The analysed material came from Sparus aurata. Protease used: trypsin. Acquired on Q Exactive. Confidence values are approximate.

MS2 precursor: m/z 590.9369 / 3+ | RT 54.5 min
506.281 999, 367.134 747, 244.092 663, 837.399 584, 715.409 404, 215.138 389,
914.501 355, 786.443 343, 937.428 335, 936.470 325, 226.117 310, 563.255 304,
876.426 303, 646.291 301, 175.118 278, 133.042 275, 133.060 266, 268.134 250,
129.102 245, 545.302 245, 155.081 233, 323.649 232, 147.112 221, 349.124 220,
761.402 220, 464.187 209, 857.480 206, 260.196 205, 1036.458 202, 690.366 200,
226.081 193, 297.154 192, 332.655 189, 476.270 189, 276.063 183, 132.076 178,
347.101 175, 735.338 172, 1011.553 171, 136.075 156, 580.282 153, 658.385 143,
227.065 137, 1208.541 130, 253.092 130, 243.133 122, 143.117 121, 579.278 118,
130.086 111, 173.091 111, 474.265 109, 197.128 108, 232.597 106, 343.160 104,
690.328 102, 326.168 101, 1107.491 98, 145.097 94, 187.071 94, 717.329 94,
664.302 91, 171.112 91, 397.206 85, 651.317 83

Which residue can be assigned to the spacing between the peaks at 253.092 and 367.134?
Spacing 114.042 -> asparagine (N), residue mass 114.043.

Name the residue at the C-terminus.
Lysine [K].

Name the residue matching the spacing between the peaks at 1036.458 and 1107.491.
The residue matching the gap of 71.033 is alanine (A), residue mass 71.037.

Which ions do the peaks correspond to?
147.112 y1, 260.196 y2, 476.270 y4, 690.366 y6, 761.402 y7, 876.426 y8, 1036.458 y9, 1107.491 y10, 1208.541 y11, 253.092 b2, 367.134 b3, 464.187 b4, 232.597 b4²⁺, 563.255 b5, 664.302 b6, 332.655 b6²⁺, 735.338 b7, 129.102 y1-H2O, 130.086 y1-NH3, 349.124 b3-H2O, 646.291 b6-H2O, 323.649 b6-H2O²⁺, 717.329 b7-H2O, 347.101 internal AC(cam)D, 133.042 C(cam) immonium

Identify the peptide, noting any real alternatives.
HDNPVTAC(cam)DAVDSELK (prob. 0.99)

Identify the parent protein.
Caspase-6 (CASP6, A0A671WSW7), residues 192 to 207.